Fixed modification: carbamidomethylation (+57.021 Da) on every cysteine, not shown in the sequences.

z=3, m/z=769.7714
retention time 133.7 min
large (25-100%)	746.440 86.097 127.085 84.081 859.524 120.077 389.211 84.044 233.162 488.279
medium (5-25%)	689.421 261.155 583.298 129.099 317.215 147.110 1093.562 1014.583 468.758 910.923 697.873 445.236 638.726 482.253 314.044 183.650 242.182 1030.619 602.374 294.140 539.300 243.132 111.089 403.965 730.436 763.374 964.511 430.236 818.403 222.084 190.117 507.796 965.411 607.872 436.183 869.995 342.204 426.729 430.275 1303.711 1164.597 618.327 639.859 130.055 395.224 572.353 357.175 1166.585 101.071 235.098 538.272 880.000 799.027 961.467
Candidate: LFQVEYAIEAIK[+43.0058]LGSTAIGLK
Assignment confidence: 90%
Modifications: carbamylation on K12 | Chemical formula: C107H175N25O31 | Calculated monoisotopic mass: 2306.2886 Da | Mass error: +1.6 ppm | Matched intensity: 51% | Backbone bonds with an ion: 13 of 20 | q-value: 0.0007 | Order taken from the database: L1-F2, E5-I8, T16-I18, G19-L20
Ions assigned: 84.044 imm(E-H2O), 84.081 imm(K-NH3), 86.097 imm(L/I), 101.071 imm(Q), 120.077 imm(F), 147.110 y(1), 233.162 a(2), 261.155 b(2), 317.215 y(3), 357.175 int QVE, 389.211 b(3), 488.279 b(4), 572.353 y(11)(2+), 602.374 y(6), 607.872 y(12)(2+), 689.421 y(7), 746.440 y(8), 763.374 b(6)-NH3, 859.524 y(9), 964.511 b(8), 1030.619 y(10), 1093.562 b(9), 1164.597 b(10)

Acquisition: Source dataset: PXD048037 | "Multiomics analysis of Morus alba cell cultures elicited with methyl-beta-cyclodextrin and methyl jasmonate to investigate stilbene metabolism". Taxon: Morus alba. Conditions of this sample: material: suspension culture cells; extract: total protein, phenol extraction, tryptic digest. The protease used was trypsin. MS2 spectra: CID, acquired on 6550 iFunnel Q-TOF LC/MS.